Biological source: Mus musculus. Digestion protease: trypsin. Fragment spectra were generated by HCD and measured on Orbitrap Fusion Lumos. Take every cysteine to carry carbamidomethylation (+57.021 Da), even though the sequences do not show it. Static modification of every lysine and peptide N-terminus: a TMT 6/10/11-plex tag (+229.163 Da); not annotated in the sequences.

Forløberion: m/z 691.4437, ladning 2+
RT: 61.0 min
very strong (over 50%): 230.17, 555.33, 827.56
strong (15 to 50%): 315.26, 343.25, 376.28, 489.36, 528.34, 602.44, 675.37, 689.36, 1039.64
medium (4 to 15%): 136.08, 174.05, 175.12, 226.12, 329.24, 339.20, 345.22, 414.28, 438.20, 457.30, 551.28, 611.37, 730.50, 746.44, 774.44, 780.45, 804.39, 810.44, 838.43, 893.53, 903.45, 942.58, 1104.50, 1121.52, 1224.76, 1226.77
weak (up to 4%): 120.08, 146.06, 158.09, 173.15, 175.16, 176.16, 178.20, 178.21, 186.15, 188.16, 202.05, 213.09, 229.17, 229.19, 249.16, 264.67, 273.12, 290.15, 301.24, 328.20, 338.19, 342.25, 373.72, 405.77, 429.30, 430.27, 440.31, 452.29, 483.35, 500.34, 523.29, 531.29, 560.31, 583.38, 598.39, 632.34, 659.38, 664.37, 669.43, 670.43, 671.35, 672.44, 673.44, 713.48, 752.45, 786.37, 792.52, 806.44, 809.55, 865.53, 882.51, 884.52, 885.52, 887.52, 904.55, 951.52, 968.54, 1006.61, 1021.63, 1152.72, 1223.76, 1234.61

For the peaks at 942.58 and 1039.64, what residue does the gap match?
With a residue mass of 97.05, proline (P) matches the gap of 97.06.

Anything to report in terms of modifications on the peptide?
None to report.

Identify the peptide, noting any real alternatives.
LPDPQILK
How sure: high

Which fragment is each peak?
213.09 -> int. PD; 226.12 -> int. PQ; 230.17 -> intact tag; 315.26 -> a(1); 339.20 -> int. PQI; 343.25 -> b(1); 376.28 -> y(1); 405.77 -> y(5)-NH3²⁺; 414.28 -> y(5)²⁺; 438.20 -> int. PDPQ; 440.31 -> b(2); 452.29 -> int. PQIL; 489.36 -> y(2); 551.28 -> int. PDPQI; 555.33 -> b(3); 602.44 -> y(3); 664.37 -> int. PDPQIL; 713.48 -> y(4)-NH3; 730.50 -> y(4); 752.45 -> a(5); 780.45 -> b(5); 827.56 -> y(5); 865.53 -> a(6); 893.53 -> b(6); 942.58 -> y(6); 1006.61 -> b(7); 1021.63 -> y(7)-H2O; 1039.64 -> y(7)

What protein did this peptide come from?
Progranulin (Grn, P28798), residues 352 to 359.

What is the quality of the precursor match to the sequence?
-1.3 ppm, based on a calculated m/z of 691.4446.